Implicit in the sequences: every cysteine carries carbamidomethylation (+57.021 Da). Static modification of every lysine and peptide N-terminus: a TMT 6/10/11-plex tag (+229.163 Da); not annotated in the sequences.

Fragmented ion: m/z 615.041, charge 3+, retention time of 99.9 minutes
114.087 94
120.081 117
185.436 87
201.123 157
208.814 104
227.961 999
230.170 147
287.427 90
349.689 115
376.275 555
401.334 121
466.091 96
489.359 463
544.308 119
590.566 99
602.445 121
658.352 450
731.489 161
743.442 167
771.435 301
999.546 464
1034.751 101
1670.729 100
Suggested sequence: WQNLLDLELIK
Estimated confidence: very high
Modified residues: only the fixed ones
Formula: C81[13C]8H145N17[15N]2O22
Cleavages seen: 8 of 10
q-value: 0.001
Measured neutral mass: 1842.101 Da
Matched peaks: y1 = 376.275 | y2 = 489.359 | y3 = 602.445 | y4 = 731.489 | b2 = 544.308 | b3 = 658.352 | b4 = 771.435 | b6 = 999.546 | a4 = 743.442 | cleaved tag = 230.170

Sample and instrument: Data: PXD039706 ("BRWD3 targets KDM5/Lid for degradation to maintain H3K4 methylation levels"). Species sampled: Drosophila melanogaster. Experimental condition: material: embryos; time: 18-24 h after egg laying; extract: anti-HA immunoprecipitation; mixed conditions: BRWD3-HA IP and Oregon-R control IP, 3 replicates each. Proteins were proteolysed with trypsin. MS/MS on Orbitrap Fusion, fragmentation by HCD.